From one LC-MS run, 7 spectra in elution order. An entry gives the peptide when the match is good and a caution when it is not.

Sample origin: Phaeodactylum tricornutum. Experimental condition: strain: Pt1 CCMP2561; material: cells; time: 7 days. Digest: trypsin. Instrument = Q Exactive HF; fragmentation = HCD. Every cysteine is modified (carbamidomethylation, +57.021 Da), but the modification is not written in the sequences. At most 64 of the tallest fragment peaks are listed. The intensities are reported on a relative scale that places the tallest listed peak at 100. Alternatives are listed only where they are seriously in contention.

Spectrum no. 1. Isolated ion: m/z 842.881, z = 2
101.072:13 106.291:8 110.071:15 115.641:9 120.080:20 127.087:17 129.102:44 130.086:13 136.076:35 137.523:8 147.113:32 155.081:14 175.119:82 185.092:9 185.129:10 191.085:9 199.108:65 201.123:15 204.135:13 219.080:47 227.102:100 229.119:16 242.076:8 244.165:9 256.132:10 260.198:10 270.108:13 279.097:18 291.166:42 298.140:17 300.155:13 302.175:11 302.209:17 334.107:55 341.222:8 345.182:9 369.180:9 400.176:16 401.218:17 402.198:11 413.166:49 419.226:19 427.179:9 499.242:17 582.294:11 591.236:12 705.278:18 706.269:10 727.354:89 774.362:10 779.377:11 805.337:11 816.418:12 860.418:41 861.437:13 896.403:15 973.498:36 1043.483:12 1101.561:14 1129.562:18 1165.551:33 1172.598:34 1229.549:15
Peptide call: LDPEADYTM[Oxidation]NVQSGK picked at isotope +1
P(correct): 99%
What each peak is: 129.102: y_1-H2O, 291.166: y_3, 136.076: Y immonium, 1165.551: y_11-CH4SO, 147.113: y_1, 419.226: y_4, 401.218: y_4-H2O, 229.119: b_2, 1229.549: y_11, 201.123: a_2, 101.072: Q immonium, 130.086: y_1-NH3, 204.135: y_2, 1043.483: y_9, 816.418: y_8-CH4SO, 402.198: y_4-NH3, 779.377: y_7

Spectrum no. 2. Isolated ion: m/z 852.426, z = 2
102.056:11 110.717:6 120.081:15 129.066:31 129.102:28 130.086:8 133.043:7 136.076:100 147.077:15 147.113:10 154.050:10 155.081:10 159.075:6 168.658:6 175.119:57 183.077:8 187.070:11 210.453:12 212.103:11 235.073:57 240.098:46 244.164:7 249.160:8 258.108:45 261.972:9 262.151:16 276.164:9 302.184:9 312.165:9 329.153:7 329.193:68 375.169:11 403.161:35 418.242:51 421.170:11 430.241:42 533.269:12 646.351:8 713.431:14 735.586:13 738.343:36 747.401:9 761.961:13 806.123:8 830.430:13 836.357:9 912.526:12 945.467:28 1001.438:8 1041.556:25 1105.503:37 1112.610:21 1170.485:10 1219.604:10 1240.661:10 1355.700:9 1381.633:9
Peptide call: SM[Oxidation]IDQAEQAGLITPGR picked at isotope +1
P(correct): 99%
What each peak is: 329.193: y_3, 235.073: b_2, 175.119: y_1, 430.241: y_4, 1112.610: y_11, 713.431: y_7, 912.526: y_9, 102.056: E immonium, 1240.661: y_12, 312.165: y_3-NH3, 1355.700: y_13

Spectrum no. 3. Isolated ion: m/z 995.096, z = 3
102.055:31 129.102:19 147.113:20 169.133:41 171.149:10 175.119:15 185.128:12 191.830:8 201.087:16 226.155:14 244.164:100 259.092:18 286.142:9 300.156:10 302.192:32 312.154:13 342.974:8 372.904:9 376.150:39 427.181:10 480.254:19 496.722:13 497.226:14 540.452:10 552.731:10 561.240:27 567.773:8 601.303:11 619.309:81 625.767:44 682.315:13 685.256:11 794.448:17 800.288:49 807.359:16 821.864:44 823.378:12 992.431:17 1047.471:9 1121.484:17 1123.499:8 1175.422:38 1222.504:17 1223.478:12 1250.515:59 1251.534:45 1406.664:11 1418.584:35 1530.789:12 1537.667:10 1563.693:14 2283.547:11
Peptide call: RPPEPDDNAEELAEPVDDEEDPYDPK picked at isotope +2
P(correct): 90%
What each peak is: 244.164: y_2, 619.309: y_5, 1250.515: b_11, 1251.534: y_22^2, 625.767: b_11^2, 821.864: b_15-H2O^2, 376.150: int. DPY, 1418.584: y_12, 102.055: E immonium, 561.240: b_10^2, 147.113: y_1, 129.102: y_1-H2O, 480.254: b_4, 259.092: int. EE, 1121.484: b_10, 992.431: b_9, 201.087: int. AE, 807.359: b_7, 1563.693: b_14, 226.155: y_2-H2O, 497.226: b_9^2 isotope, 682.315: b_12^2, 312.154: int. PVD, 496.722: b_9^2, 185.128: int. LA, 601.303: y_5-H2O, 427.181: int. PVDD, 552.731: b_10-NH3^2

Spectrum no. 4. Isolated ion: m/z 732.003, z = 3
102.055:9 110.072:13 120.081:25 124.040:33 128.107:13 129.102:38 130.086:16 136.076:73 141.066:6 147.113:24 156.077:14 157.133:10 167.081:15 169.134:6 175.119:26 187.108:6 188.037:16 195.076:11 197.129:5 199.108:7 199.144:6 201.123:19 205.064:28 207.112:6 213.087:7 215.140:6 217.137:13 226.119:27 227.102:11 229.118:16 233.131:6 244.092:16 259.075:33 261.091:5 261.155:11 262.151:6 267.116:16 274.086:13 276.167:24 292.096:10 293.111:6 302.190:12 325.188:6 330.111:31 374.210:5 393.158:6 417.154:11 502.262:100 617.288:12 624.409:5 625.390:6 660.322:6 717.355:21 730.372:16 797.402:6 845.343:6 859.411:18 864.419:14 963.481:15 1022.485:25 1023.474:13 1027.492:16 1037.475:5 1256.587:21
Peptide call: EM[Oxidation]ALNEYADLTETEYKEK picked at isotope +1
P(correct): 60%
What each peak is: 136.076: Y immonium, 129.102: y_1-H2O, 259.075: b_2-H2O, 330.111: b_3-H2O, 147.113: y_1, 130.086: y_1-NH3, 1027.492: y_8, 1023.474: y_17-H2O^2, 102.055: a_1, 213.087: b_2-CH4SO, 797.402: y_6

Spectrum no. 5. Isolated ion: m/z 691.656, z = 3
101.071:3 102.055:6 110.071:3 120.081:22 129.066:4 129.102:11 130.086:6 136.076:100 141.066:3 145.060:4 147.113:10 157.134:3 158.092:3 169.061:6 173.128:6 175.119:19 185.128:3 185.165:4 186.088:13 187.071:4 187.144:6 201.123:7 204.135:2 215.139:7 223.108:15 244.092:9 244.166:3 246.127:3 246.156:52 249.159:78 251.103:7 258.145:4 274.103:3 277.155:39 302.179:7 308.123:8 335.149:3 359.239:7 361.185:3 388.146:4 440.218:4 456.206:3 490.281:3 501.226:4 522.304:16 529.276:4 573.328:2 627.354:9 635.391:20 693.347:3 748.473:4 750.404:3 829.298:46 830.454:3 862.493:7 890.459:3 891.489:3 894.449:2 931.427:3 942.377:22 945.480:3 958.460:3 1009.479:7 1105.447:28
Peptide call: GQFNEDSTLADGSLM[Oxidation]TIEK picked at isotope +1
P(correct): 85%
What each peak is: 120.081: F immonium, 186.088: b_2, 129.102: y_1-H2O, 147.113: y_1, 1009.479: y_9, 130.086: y_1-NH3, 169.061: b_2-NH3, 102.055: E immonium, 258.145: y_2-H2O, 830.454: y_8-CH4SO, 101.071: Q immonium, 490.281: y_4, 750.404: y_6, 945.480: y_9-CH4SO, 158.092: a_2, 894.449: y_8

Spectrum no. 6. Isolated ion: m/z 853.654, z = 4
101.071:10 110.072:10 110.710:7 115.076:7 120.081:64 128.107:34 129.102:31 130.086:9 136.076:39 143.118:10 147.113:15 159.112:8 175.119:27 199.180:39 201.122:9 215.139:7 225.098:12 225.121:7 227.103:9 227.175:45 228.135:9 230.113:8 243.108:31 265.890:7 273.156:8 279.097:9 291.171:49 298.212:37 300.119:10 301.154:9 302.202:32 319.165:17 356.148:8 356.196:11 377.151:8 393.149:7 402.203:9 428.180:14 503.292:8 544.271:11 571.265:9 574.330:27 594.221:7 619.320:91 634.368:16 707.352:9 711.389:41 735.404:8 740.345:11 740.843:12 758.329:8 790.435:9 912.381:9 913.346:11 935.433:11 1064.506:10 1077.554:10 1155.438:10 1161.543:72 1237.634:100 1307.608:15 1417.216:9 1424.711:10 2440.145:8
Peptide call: SHPDSNM[Oxidation]GALENDFLNQVSVPSDQVHAINTR picked at isotope +3
P(correct): 75%
Other contenders: SHPDSNM[Oxidation]GALEN[Deamidated]DFLNQVSVPSDQVHAINTR picked at isotope +2 - 5%
Either deamidation, or the instrument picked a heavier isotope.
What each peak is for the leading candidate: 1237.634: y_11, 619.320: y_11^2, 120.081: F immonium, 711.389: y_6, 175.119: y_1, 574.330: y_5, 428.180: int. PSDQ, 225.098: b_2, 913.346: b_9, 356.196: y_6^2, 300.119: int. PDS, 110.072: H immonium, 101.071: Q immonium, 503.292: y_4, 393.149: b_7^2

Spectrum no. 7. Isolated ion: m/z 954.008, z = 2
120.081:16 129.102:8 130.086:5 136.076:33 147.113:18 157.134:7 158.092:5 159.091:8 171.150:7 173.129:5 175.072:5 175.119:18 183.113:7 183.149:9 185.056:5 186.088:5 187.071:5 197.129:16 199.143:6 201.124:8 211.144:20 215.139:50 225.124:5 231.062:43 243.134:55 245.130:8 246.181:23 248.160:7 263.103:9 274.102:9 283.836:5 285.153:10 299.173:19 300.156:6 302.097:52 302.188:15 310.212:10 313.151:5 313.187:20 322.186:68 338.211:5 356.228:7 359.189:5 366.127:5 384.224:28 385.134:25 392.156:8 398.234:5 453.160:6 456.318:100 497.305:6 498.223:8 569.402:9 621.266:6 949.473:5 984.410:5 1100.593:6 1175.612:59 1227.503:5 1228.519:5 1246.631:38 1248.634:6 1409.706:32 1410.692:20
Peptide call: VVNALYAPEQLSALDFR picked at isotope +1
P(correct): 99%
What each peak is: 322.186: y_2, 1175.612: y_10, 1246.631: y_11, 136.076: Y immonium, 1409.706: y_12, 384.224: b_4, 313.187: b_3, 299.173: int. NAL, 175.119: y_1, 120.081: F immonium, 285.153: int. VNA, 171.150: a_2, 356.228: a_4, 199.143: b_2, 497.305: b_5, 300.156: int. ALD, 158.092: y_1-NH3